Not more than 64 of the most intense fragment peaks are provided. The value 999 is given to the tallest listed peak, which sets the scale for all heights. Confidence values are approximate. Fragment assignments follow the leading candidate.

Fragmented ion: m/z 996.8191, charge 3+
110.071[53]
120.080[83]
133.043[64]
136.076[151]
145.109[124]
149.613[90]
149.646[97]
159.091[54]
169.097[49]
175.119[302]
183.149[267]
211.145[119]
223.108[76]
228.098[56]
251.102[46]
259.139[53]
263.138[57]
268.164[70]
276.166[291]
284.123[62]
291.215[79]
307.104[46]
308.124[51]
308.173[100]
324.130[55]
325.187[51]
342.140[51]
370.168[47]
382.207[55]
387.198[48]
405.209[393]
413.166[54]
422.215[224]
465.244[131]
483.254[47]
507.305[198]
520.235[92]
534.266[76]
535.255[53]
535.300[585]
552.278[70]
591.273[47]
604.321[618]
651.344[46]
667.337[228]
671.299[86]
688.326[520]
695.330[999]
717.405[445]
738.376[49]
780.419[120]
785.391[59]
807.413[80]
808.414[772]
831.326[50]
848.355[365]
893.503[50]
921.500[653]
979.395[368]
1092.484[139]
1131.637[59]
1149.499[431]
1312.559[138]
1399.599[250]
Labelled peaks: 133.043 Imm-C(cam); 136.076 Imm-Y; 145.109 whole tag; 169.097 PA internal; 175.119 y1; 183.149 IP-CO internal; 211.145 IP internal; 223.108 SY-CO internal; 251.102 SY internal; 259.139 y2-NH3; 268.164 PIG internal; 276.166 y2; 284.123 PAD internal; 308.124 SYG internal; 308.173 b1; 325.187 PIGG internal; 382.207 PIGGG internal; 387.198 y3-H2O; 405.209 y3; 413.166 PADE internal; 422.215 b2; 483.254 PIGGGT internal; 507.305 a3; 520.235 y4; 535.300 b3; 591.273 y5; 667.337 a4; 671.299 y6-NH3; 688.326 y6; 695.330 b4; 780.419 a5; 808.414 b5; 831.326 y7-NH3; 848.355 y7; 893.503 a6; 921.500 b6; 979.395 y8; 1092.484 y9; 1131.637 b8; 1149.499 y10; 1312.559 y11; 1399.599 y12
Proposed peptides:
1. [+144.1021]-YNLC[+57.0215]IIPIGGGTSVSYGLMC[+57.0215]PADETR: 0.99
PTMs: an iTRAQ 4-plex tag on the N-terminus, carbamidomethylation on C4 and carbamidomethylation on C20
Elemental formula: C126[13C]3H206N33[15N]O41S3
Mass error: +1.4 ppm
Protein match: Alkyldihydroxyacetonephosphate synthase, peroxisomal (Agps, Q8C0I1)
Location: 215-240
Neutral mass: 2987.435 Da
Stretches of unproven order: P7-I8, G9-V14

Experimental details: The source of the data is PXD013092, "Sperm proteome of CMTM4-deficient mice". The sample material stems from Mus musculus. The sample: material: sperm; itraq mix: Cmtm4 knockout and wild type. Enzymatic digestion was performed using trypsin. The data come from Q Exactive.